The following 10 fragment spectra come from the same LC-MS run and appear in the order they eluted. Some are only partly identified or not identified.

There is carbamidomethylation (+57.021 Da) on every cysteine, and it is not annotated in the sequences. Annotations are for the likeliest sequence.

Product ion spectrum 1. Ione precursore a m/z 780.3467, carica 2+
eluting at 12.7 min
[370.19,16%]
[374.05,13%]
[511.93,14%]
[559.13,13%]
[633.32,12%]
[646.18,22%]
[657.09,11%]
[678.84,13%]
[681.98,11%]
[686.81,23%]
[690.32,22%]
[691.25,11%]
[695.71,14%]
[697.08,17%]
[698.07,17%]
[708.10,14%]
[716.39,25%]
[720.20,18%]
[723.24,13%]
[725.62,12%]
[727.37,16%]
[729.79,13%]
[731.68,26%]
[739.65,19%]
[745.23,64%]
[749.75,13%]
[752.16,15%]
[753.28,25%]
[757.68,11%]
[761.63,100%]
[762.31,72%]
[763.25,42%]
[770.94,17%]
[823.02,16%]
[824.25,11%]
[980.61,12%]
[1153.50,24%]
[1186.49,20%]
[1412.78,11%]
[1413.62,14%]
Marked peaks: y3 (374.05), y7 (690.32), y7 isotope (691.25), y15++ (708.10), p-H2O++ (770.94), y12 (1153.50), b16 (1412.78)
Interpretation: GSSSSSSDSSSSAAQVK with an M+1 precursor
ID confidence: 70%
Next best: n/a
Neutral mass: 1558.679 Da (M+1 peak)

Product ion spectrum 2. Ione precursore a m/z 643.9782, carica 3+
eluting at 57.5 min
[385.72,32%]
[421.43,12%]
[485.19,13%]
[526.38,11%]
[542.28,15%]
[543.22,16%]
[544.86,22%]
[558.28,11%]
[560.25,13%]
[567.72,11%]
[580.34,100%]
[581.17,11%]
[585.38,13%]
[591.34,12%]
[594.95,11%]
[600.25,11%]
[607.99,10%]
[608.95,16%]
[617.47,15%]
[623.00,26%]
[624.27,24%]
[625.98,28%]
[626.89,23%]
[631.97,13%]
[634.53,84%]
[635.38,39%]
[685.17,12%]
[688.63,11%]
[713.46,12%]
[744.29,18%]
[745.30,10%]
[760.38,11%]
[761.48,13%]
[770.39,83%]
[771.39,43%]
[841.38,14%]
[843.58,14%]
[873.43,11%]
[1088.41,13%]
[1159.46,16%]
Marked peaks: y7++ (385.72), y8++ (421.43), b5 or y9++ (485.19), y5 (526.38), b10++ (544.86), b11++ (580.34), y11++ (585.38), b6 (600.25), b7 (760.38), y7 (770.39), y7 isotope (771.39), y8 (841.38), b16++ (843.58), b10 (1088.41), b11 (1159.46)
Interpretation: SGLNLDCAEQAPFNPAPK with an M+1 precursor
ID confidence: 90%
Next best: n/a
Modifications: only the fixed ones
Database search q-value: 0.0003
Neutral mass: 1928.913 Da (M+1 peak)

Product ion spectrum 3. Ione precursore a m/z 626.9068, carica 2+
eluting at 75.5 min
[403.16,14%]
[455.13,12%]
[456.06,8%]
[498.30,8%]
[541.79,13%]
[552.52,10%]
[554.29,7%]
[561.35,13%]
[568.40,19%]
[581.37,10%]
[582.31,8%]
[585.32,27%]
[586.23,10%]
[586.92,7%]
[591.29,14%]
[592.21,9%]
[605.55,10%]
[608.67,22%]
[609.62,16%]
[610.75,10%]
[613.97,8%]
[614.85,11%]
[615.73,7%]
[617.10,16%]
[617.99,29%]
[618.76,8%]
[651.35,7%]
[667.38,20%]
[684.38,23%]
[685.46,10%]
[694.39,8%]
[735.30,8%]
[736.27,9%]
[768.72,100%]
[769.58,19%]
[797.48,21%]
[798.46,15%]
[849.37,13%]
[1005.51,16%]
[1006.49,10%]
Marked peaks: b4 (455.13), y4 (498.30), b5 (568.40), y5 (585.32), y5 isotope (586.23), b6 (667.38), y6 (684.38), y6 isotope (685.46), y7 (797.48)
Interpretation: IELVIVSPLLR with an M+1 precursor
ID confidence: 80%
Next best: n/a
Neutral mass: 1251.799 Da (M+1 peak)

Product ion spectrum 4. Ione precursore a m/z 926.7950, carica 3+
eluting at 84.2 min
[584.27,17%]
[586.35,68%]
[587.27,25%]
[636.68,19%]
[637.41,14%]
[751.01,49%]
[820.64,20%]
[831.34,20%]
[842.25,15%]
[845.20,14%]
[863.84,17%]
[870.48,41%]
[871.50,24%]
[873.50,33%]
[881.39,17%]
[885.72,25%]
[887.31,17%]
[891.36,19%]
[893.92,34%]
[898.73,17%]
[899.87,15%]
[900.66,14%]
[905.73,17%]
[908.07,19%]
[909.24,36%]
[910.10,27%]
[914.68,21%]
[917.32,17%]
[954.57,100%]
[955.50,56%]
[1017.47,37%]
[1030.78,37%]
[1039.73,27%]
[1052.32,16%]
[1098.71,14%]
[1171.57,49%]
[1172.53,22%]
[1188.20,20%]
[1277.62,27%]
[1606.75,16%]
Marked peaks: y10++ (586.35), y13++ (751.01), y15-H2O++ (863.84), b9 (870.48), b9 isotope (871.50), b17++ (881.39), y16++ (954.57), y8 (1017.47), y18++ (1039.73), y10 (1171.57), y10 isotope (1172.53), b22++ (1188.20), b12 (1277.62), b15 (1606.75)
Interpretation: TGMALILGIYDEPMTPGQCNLVVER with an M+1 precursor
ID confidence: 90%
Next best: n/a
Modifications: only the fixed ones
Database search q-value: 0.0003
Neutral mass: 2777.363 Da (M+1 peak)

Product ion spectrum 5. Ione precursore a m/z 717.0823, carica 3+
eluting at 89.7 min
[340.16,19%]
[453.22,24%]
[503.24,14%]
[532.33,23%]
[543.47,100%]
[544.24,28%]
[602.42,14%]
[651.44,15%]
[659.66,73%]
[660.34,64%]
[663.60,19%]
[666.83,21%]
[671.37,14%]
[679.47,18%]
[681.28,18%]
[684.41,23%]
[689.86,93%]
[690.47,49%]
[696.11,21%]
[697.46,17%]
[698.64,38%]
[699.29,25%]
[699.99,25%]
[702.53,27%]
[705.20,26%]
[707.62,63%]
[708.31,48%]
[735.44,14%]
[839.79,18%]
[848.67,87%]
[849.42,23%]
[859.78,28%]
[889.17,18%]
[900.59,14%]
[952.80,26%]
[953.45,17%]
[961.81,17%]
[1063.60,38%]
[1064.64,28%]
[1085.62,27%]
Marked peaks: b3 (340.16), b4 (453.22), y5 (503.24), b5-H2O or b9++ (532.33), y11++ (543.47), y6 (602.42), a6 (651.44), b6 (679.47), y7-H2O (697.46), b13-H2O++ (708.31), y14++ (735.44), y16++ (848.67), b17-H2O++ (900.59), y18++ (961.81), b9 (1063.60), b9 isotope (1064.64), y11 (1085.62)
Interpretation: IILLPEPWTPESGLVTAALK with an M+1 precursor
ID confidence: 90%
Next best: n/a
Modifications: none
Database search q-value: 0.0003
Neutral mass: 2148.225 Da (M+1 peak)

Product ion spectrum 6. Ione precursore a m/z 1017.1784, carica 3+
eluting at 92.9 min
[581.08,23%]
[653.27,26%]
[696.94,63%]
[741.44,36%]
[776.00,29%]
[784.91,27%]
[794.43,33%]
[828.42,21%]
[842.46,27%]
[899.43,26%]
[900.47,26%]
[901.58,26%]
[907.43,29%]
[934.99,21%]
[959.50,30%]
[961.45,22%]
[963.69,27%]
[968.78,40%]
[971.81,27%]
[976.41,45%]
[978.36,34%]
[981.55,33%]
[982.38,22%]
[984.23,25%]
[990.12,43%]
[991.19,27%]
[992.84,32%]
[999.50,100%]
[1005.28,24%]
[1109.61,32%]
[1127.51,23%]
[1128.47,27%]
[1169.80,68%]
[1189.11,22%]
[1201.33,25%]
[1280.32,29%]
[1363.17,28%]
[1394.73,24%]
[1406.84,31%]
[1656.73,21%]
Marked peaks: y5 (653.27), y12++ (696.94), b15-H2O++ (776.00), b15++ (784.91), b7 (794.43), b16++ (828.42), y8 (981.55), y8 isotope (982.38), y9 (1109.61), y21++ (1127.51), b23-H2O++ (1189.11), y22++ (1201.33)
Interpretation: VLADTFFGPSDVGVYSPSVQNTLYLMAR with an M+2 precursor
ID confidence: 60%
Next best: n/a
Neutral mass: 3048.513 Da (M+2 peak)

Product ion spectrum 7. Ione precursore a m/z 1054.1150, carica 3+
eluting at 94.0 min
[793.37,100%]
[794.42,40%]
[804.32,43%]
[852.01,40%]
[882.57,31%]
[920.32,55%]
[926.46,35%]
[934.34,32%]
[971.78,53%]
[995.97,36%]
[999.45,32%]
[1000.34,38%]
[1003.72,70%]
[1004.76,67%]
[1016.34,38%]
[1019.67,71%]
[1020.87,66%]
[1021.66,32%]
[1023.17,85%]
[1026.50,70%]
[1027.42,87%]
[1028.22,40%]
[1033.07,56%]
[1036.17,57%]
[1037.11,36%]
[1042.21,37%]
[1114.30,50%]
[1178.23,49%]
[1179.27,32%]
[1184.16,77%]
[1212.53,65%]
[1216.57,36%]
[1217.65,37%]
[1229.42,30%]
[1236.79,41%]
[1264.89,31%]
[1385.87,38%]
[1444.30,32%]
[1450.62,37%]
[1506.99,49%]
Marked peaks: y7 (793.37), y7 isotope (794.42), b19++ (920.32), y17++ (971.78), y9 (1019.67), b24++ (1184.16), b25++ (1212.53), y23++ (1236.79)
Interpretation: DGGGNDGDGGGEDDYEEAEFGPLLGFSEVVR with an M+1 precursor
ID confidence: 60%
Next best: n/a
Neutral mass: 3159.323 Da (M+1 peak)

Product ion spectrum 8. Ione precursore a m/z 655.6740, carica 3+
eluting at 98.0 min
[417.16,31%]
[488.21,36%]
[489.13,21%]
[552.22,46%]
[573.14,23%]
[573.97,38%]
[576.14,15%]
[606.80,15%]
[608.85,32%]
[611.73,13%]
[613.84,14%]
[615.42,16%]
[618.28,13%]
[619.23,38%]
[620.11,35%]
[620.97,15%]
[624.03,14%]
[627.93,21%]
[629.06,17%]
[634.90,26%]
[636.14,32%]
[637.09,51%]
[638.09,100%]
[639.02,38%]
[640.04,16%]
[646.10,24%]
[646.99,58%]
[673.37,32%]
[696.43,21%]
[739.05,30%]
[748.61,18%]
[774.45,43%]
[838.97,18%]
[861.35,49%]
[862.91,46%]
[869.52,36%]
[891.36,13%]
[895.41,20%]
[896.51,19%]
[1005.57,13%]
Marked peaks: y3 (417.16), y4 (488.21), b9++ (552.22), b10++ (608.85), y5 (619.23), b11++ (673.37), b13++ (774.45), b14++ (838.97), y7 (861.35), b7 (891.36), b15++ (895.41)
Interpretation: LEDLYEQIVLEMAELR with an M+1 precursor
ID confidence: 90%
Next best: n/a
Modifications: none
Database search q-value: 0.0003
Neutral mass: 1964.000 Da (M+1 peak)

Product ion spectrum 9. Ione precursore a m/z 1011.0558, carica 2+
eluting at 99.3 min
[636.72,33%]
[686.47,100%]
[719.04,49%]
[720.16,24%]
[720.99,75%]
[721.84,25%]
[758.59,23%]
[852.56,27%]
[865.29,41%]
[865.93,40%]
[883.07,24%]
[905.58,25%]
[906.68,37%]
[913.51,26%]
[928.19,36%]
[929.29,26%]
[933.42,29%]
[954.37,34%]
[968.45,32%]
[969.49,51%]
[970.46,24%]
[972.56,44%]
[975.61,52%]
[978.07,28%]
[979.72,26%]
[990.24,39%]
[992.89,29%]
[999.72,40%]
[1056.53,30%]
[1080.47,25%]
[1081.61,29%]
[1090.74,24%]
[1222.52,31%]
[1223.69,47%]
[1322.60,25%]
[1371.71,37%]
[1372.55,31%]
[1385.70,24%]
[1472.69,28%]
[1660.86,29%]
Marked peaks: y16++ (852.56), y8 (933.42), y9 (1080.47), y11 (1222.52), b15 (1385.70)
Interpretation: GMGAPLATVAAFNALLFTVR with an M+1 precursor
ID confidence: 35%
Next best: n/a
Neutral mass: 2020.097 Da (M+1 peak)

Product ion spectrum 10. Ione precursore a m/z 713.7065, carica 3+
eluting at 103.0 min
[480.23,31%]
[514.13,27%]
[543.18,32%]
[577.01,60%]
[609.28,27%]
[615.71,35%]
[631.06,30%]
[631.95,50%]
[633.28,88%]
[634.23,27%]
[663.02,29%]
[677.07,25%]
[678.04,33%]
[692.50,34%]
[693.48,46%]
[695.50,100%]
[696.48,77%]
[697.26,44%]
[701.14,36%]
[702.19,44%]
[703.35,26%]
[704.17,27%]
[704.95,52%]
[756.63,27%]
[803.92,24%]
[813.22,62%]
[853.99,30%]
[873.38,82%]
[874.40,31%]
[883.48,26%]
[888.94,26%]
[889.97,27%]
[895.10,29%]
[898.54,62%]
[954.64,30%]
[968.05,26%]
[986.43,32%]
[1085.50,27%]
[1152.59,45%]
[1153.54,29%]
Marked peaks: y4 (480.23), b5 (514.13), y9++ (543.18), b11++ (577.01), y5 (609.28), b12++ (633.28), y12++ (692.50), y13++ or b14-H2O++ (756.63), y14-H2O++ (803.92), y14++ (813.22), y7 (873.38), y7 isotope (874.40), b8 (883.48), y16-H2O++ (888.94), y17++ (954.64), b17++ (968.05), y8 (986.43), y9 (1085.50), b11 (1152.59), b11 isotope (1153.54)
Interpretation: DDIAVLQQAVVIYTEEFGK with an M+1 precursor
ID confidence: 99%
Next best: n/a
Modifications: none
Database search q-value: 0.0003
Neutral mass: 2138.098 Da (M+1 peak)

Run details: For digestion, trypsin was used. Fragmented by CID. Expect fragment mass errors of up to 0.5 m/z.